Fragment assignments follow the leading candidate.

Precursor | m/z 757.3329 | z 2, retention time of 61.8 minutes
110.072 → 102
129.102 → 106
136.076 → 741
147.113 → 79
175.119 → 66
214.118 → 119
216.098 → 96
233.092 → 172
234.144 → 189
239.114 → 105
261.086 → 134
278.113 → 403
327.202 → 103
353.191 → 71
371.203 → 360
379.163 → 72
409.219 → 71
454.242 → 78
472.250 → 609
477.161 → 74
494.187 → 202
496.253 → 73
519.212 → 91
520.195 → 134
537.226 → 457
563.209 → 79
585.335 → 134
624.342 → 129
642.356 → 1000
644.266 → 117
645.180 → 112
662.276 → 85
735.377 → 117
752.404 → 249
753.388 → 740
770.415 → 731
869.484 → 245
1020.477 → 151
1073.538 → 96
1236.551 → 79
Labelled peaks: [(147.113, "y1 +K"), (234.144, "y2 +S"), (371.203, "y3 +H"), (472.250, "y4 +T"), (585.335, "y5 +L"), (642.356, "y6 +G"), (770.415, "y7 +Q"), (869.484, "y8 +V"), (1020.477, "y9 +C[Trioxidation]"), (1236.551, "y11 +TD"), (278.113, "b2 +YN"), (379.163, "b3 +T"), (494.187, "b4 +D"), (645.180, "b5 +C[Trioxidation]"), (129.102, "y1-H2O"), (353.191, "y3-H2O"), (454.242, "y4-H2O"), (624.342, "y6-H2O"), (752.404, "y7-H2O"), (753.388, "y7-NH3"), (261.086, "b2-NH3"), (477.161, "b4-NH3"), (216.098, "int NT"), (239.114, "int TH"), (409.219, "int GLTH"), (110.072, "H immonium"), (136.076, "Y immonium")]
Putative peptide: YNTDC[Trioxidation]VQGLTHSK [probable]
Elemental formula: C61H96N18O25S | Backbone bonds with an ion: 11 of 12 | Protein match: Sodium/potassium-transporting ATPase subunit alpha-3 (Atp1a3, Q6PIC6) | Organism: Mus musculus | Measured neutral mass: 1512.651 Da | Residues whose order the peaks leave open: Y1-N2

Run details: Derived from Mus musculus. The sample: genotype: wild type; material: forebrain; extract: integral membrane fraction (carbonate-extracted); time: adult. Proteins were cut into peptides with trypsin.